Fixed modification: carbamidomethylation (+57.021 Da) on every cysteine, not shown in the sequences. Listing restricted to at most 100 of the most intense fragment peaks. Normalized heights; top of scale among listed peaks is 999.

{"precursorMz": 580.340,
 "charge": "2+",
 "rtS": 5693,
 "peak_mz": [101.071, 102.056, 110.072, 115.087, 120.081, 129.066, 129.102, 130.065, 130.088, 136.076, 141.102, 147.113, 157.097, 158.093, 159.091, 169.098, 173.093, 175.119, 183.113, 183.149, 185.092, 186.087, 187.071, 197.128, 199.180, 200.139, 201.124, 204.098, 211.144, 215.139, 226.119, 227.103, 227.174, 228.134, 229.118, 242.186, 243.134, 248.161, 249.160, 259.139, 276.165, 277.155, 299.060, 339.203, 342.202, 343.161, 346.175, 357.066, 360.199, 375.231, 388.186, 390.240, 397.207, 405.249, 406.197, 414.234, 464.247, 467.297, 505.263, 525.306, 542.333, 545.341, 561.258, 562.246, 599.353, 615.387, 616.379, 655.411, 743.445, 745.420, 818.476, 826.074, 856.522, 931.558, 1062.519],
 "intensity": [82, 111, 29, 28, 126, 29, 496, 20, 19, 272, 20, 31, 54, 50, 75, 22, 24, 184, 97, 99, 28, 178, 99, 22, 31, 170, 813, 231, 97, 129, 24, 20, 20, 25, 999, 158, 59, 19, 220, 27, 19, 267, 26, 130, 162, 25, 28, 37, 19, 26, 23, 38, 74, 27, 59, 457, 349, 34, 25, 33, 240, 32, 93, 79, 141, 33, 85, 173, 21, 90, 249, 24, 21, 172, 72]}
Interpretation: VEIYLKPIQG
How sure: firm
PTMs: none | Chemical formula: C55H90N12O15 | Calculated monoisotopic mass: 1158.6649 Da | Cleavages seen: 6 of 9 | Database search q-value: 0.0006 | Measured neutral mass: 1158.665 Da | Order taken from the database: V1-E2, P7-I8, Q9-G10
Peaks accounted for:
229.12: b2
201.12: a2
414.23: y4
136.08: imm Y
277.16: IY internal
818.48: y7
542.33: y5
204.10: y2
249.16: IY-CO internal
186.09: y2-H2O
655.41: y6
931.56: y8
342.20: b3
242.19: LK internal
339.20: PIQ internal
215.14: EI-CO internal
102.06: imm E
187.07: y2-NH3
183.15: PI-CO internal
211.14: PI internal
101.07: imm Q
397.21: y4-NH3
243.13: EI internal
406.20: EIY internal
390.24: IYL internal
467.30: KPIQ internal
525.31: y5-NH3
405.25: YLK internal
505.26: b4
388.19: EIY-H2O internal

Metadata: Cleaved with trypsin. These are HCD spectra acquired on Q Exactive HF.